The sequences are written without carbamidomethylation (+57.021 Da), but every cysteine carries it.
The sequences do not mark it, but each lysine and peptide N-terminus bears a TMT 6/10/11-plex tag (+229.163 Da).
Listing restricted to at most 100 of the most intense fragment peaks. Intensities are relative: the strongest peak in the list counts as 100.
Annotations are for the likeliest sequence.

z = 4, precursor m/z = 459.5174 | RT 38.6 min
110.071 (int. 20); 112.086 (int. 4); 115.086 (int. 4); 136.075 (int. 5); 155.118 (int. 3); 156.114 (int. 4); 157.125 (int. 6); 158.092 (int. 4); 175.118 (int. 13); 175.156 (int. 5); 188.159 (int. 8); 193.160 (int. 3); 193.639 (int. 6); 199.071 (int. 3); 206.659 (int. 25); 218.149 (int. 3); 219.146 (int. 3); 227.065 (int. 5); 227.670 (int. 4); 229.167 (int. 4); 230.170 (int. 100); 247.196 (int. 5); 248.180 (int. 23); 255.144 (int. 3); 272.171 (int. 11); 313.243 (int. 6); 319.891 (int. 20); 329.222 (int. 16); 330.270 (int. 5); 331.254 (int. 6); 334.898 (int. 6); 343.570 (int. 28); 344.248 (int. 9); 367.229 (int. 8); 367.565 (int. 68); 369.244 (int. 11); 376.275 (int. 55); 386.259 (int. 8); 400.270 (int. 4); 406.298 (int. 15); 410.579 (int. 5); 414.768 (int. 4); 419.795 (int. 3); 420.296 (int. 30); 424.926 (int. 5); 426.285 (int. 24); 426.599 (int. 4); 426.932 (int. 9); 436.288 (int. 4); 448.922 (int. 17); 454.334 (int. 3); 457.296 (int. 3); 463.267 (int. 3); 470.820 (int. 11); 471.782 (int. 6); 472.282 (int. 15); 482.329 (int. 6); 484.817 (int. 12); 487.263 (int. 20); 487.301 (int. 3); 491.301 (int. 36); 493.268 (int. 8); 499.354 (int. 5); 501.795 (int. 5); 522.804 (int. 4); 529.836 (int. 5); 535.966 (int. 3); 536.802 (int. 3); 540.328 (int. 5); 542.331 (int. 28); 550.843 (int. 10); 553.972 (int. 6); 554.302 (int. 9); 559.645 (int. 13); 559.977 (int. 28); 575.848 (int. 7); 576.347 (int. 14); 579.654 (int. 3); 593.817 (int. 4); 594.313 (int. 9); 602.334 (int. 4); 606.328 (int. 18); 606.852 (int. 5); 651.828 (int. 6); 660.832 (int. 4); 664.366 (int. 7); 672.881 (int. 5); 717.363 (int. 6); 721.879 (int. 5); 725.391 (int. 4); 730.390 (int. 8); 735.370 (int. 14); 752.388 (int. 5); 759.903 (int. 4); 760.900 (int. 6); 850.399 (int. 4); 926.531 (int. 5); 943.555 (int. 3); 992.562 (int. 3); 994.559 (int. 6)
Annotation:
ion	m/z
y1	376.275
y2	491.301
y3	606.328
y4	735.370
y5	850.399
y8^2	725.391
b1^2	193.639
b2	499.354
b4^3	329.222
b5^2	550.843
b5^3	367.565
b6^3	410.579
b7^2	672.881
b7^3	448.922
b8^2	730.390
b8^3	487.263
y4-H2O	717.363
b2-NH3	482.329
b3-NH3^2	420.296
b4-NH3^2	484.817
b5-NH3^2	542.331
b6-NH3^2	606.852
b7-NH3^2	664.366
b8-NH3^2	721.879
KED internal	602.334
imm. R-NH3	112.086
tag ion	230.170
Possible peptides: {"RIKEDEDDK": "99%"}
Modified residues: only the fixed ones
Calculated mass: 1834.0405 Da
Mass error: +0.0 ppm
Share of listed intensity explained: 47%
Bond coverage: 7 of 8
Neutral mass: 1834.040 Da
Stretches of unproven order: K3-E4

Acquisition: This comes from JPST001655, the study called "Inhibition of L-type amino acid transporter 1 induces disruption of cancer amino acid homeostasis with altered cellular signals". Organism(s): Homo sapiens. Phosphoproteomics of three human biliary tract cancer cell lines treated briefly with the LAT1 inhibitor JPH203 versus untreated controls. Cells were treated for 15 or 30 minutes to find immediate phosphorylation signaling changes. The sample: material: biliary tract cancer cells; strain: KKU-213; time: 30 min; extract: Fe(III)-IMAC phosphopeptide enrichment. The digestion used trypsin. The spectra were recorded on Q Exactive.